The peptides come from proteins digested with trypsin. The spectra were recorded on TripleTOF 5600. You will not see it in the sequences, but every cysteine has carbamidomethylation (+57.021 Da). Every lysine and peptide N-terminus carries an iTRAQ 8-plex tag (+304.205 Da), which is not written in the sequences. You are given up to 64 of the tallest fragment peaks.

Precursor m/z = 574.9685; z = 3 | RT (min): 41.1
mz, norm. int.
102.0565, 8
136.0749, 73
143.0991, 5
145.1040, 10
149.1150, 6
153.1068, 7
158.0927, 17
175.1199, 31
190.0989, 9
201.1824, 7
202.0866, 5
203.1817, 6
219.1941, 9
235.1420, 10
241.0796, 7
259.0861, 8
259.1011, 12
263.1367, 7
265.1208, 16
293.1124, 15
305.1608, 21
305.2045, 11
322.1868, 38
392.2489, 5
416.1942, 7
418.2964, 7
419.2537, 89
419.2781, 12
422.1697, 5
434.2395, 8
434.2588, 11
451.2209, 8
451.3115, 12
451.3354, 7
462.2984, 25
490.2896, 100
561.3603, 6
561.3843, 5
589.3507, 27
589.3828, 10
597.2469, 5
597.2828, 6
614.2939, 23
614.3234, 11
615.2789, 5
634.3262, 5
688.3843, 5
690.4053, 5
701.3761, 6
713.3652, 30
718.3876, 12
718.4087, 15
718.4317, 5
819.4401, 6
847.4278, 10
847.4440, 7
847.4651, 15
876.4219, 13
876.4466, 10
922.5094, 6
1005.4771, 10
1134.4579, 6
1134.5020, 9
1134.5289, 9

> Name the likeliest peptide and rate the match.
NAVEEYVYEFR
Chance of being right: 0.99

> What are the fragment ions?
{"175.1199": "y1", "322.1868": "y2", "614.2939": "y4", "713.3652": "y5", "876.4219": "y6", "1005.4771": "y7", "1134.5020": "y8", "419.2537": "b1", "490.2896": "b2", "589.3507": "b3", "718.4087": "b4", "847.4440": "b5", "158.0927": "y1-NH3", "305.1608": "y2-NH3", "701.3761": "b4-NH3", "462.2984": "a2", "561.3603": "a3", "690.4053": "a4", "235.1420": "int. YV-CO", "263.1367": "int. YV", "293.1124": "int. EY", "136.0749": "imm Y"}

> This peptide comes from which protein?
Heat shock protein 105 kDa (HSPA4L, A0ABI7YCK3), residues 658 to 668.

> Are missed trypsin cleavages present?
No missed cleavages.